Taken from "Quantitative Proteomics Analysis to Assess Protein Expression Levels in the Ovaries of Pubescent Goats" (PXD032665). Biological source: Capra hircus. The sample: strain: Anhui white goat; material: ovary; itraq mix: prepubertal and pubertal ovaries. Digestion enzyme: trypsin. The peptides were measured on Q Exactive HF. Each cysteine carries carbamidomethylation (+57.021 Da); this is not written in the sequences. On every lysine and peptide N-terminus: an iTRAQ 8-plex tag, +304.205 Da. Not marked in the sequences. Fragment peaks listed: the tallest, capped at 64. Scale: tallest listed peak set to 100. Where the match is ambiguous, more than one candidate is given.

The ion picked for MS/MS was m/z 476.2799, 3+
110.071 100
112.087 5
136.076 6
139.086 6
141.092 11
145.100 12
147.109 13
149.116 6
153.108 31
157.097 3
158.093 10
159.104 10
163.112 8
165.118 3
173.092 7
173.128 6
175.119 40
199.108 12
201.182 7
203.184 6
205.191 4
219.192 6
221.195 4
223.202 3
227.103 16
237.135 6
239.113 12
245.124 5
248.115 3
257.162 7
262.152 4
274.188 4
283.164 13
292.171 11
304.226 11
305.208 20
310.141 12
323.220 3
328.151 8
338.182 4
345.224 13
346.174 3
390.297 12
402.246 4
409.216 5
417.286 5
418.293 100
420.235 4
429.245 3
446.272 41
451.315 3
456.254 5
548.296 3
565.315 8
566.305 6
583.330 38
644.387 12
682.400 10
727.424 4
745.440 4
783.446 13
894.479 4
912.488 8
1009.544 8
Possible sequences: {"LPETVHTAVR": 0.99}
Mods: only the fixed ones; Formula: C56[13C]7H107N18[15N]O18; Monoisotopic mass: 1425.8247 Da; Matched intensity: 72%; Bond coverage: 9 of 9; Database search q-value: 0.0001
Interpreted peaks:
immonium H: 110.071
immonium R-NH3: 112.087
y1-NH3: 158.093
TA internal: 173.092
y1: 175.119
PE-CO internal: 199.108
PE internal: 227.103
VH internal: 237.135
HT internal: 239.113
y2-NH3: 257.162
y2: 274.188
y5-H2O 2+: 283.164
y5 2+: 292.171
PET-H2O internal: 310.141
PET internal: 328.151
TVH internal: 338.182
y3: 345.224
a1: 390.297
VHTA internal: 409.216
b1: 418.293
y4-NH3: 429.245
y4: 446.272
y5-H2O: 565.315
y5-NH3: 566.305
y5: 583.330
b3: 644.387
y6: 682.400
b4-H2O: 727.424
b4: 745.440
y7: 783.446
y8-H2O: 894.479
y8: 912.488
y9: 1009.544